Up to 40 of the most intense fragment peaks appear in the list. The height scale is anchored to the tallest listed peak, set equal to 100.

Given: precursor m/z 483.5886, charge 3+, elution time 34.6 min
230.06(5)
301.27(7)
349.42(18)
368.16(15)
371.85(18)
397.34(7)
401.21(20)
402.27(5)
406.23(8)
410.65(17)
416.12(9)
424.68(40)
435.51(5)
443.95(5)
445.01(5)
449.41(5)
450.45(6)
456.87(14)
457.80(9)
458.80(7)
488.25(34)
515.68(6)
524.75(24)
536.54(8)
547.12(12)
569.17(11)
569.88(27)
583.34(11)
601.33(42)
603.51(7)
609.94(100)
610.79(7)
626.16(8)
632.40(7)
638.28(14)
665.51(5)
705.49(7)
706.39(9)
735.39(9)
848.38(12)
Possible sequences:
1) LH(+57.02)SQDPLLSPER, probability 0.20
2) (+57.02)-LHSQDPLLSPER, probability 0.10
3) LHSQD(+57.02)PLLSPER, probability 0.10
Neutral mass: 1447.744 Da
Assigned peaks (best match): 401.21 is y3, 488.25 is y4, 601.33 is y5, 301.27 is y5^2, 406.23 is y7^2, 638.28 is b5, 735.39 is b6, 368.16 is b6^2, 848.38 is b7, 424.68 is b7^2, 524.75 is b9^2, 583.34 is y5-H2O, 397.34 is y7-H2O^2, 402.27 is y3 iso1

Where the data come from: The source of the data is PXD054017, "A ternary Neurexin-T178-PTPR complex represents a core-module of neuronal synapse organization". Species in the dataset: Mus musculus and Rattus norvegicus. Sample conditions: material: brain membrane fraction; treatment: affinity purification with anti-RTN4R; method: Orbitrap Elite, CID top10. For digestion, trypsin was used. Expect fragment mass errors of up to 0.5 m/z.